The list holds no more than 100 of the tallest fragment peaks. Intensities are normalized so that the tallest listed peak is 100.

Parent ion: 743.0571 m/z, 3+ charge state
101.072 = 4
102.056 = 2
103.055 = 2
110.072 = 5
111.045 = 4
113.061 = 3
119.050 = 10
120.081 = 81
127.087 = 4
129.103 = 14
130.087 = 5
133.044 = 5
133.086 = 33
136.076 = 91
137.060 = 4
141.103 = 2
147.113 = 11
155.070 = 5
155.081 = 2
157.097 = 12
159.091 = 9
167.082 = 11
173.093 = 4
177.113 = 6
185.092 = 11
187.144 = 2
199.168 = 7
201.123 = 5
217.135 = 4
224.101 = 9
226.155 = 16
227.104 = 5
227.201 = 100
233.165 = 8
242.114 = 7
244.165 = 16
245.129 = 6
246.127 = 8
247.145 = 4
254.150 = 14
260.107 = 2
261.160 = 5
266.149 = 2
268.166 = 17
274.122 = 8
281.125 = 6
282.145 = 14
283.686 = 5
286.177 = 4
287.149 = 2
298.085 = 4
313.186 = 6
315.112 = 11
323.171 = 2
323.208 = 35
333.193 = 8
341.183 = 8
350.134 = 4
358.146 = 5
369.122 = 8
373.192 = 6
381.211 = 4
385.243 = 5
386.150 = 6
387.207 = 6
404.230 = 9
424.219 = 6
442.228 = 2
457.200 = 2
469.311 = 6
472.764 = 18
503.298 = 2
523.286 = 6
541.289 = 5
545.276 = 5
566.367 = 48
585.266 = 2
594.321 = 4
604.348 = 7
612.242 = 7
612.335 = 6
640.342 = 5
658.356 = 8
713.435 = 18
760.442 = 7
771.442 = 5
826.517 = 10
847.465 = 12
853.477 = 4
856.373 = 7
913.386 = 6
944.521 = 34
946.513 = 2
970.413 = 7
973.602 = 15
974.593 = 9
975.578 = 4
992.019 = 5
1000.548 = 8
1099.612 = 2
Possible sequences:
* ATLVC(+57.02)LISDFYPSGVTVAWK	99%
Modifications: carbamidomethylation on C5 | Formula: C104H159N23O29S | Precursor mass error: +4.5 ppm
Peak assignments: 120.08 (imm F); 129.10 (y1-H2O); 130.09 (y1-NH3); 133.04 (imm C(cam)); 136.08 (imm Y); 147.11 (y1); 155.08 (b2-H2O); 159.09 (imm W); 173.09 (b2); 224.10 (int PSG-H2O); 242.11 (int PSG); 268.17 (b3-H2O); 286.18 (b3); 333.19 (y2); 341.18 (int PSGV); 350.13 (int SDF); 373.19 (int LVC(+57.02)); 385.24 (b4); 387.21 (y3-NH3); 404.23 (y3); 442.23 (int PSGVT); 472.76 (y9++); 503.30 (y4); 545.28 (b5); 604.35 (y5); 640.34 (b6-H2O); 658.36 (b6); 760.44 (y7); 771.44 (b7); 847.47 (y8); 944.52 (y9)

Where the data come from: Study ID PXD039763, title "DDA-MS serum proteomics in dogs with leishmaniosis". Source species: Canis lupus familiaris. Recorded for this sample: material: serum; extract: SCX elution 100 mM NH4HCO3. Proteins were proteolysed with trypsin. Instrument | Q Exactive.